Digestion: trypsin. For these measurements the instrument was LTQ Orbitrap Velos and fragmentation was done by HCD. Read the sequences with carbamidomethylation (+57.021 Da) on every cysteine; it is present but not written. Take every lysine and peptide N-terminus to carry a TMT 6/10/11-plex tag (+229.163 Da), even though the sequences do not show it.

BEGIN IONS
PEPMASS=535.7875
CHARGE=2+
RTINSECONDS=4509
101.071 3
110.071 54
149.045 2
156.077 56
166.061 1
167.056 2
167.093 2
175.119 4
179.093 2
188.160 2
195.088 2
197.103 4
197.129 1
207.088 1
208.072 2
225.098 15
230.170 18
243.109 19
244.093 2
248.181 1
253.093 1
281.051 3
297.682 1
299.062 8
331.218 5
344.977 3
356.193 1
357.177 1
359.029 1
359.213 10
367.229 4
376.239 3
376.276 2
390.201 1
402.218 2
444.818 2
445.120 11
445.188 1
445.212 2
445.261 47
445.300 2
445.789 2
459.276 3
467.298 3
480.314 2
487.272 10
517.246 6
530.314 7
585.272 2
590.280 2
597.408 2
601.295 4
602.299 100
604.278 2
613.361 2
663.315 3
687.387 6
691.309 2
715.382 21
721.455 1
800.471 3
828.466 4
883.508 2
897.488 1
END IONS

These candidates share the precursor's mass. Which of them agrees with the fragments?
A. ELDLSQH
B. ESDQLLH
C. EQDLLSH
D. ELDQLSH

C, namely EQDLLSH. Series b and y, matched ions: 2 for A, 2 for B, 8 for C and 6 for D.

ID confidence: confident, 98%
Peak identities: 156.08 y1; 243.11 y2; 356.19 y3; 359.21 b1; 487.27 b2; 602.30 b3; 715.38 b4; 828.47 b5; 225.10 y2-H2O; 585.27 b3-NH3; 897.49 b6-H2O; 331.22 a1; 459.28 a2; 687.39 a4; 800.47 a5; 244.09 internal QD; 357.18 internal QDL; 101.07 imm Q; 110.07 imm H; 230.17 intact tag